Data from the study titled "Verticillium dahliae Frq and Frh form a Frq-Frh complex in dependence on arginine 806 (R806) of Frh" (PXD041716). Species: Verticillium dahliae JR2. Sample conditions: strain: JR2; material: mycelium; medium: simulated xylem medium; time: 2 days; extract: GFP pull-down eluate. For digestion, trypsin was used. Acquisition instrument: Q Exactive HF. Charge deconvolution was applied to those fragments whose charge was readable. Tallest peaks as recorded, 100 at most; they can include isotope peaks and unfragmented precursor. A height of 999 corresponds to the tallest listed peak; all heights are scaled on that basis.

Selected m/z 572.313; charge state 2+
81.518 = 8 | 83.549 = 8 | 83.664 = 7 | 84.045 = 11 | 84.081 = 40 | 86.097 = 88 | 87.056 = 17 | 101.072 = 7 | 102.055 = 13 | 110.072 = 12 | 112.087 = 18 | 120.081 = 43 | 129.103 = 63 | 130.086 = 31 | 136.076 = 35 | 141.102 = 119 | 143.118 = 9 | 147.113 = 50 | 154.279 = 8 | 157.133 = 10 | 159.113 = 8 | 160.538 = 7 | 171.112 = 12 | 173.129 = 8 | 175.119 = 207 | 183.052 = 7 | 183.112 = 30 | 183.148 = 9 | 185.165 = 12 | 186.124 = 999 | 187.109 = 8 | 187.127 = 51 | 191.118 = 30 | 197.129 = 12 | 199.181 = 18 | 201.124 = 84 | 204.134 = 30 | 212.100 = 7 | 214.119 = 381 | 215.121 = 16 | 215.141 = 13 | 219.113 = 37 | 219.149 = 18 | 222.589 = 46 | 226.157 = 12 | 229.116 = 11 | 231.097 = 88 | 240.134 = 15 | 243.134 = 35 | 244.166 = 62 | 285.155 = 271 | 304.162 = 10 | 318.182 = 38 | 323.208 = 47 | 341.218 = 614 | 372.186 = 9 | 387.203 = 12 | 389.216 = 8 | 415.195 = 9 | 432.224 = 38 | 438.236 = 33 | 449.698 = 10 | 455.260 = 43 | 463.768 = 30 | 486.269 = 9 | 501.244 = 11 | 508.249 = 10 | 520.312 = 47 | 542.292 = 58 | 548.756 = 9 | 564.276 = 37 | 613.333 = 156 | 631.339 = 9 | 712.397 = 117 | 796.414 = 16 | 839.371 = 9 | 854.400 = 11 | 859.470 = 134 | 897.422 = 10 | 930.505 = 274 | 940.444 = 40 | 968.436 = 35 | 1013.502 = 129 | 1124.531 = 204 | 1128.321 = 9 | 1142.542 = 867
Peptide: (cam)-GVAFVASNPPK
Match confidence: 0.70
Interpreted peaks:
147.113 y_1
244.166 y_2
341.218 y_3
455.260 y_4
542.292 y_5
613.333 y_6
712.397 y_7
859.470 y_8
930.505 y_9
214.119 b_2
285.155 b_3
432.224 b_4
129.103 y_1-H2O
130.086 y_1-NH3
226.157 y_2-H2O
323.208 y_3-H2O
438.236 y_4-NH3
87.056 a_1
186.124 a_2
143.118 int(VA-CO)
171.112 int(VA)
191.118 int(AF-CO)
219.113 int(AF)
318.182 int(VAF)
372.186 int(VASN)
389.216 int(AFVA)
84.081 Imm-K-NH3
120.081 Imm-F
187.127 a_2 M+1
215.121 b_2 M+1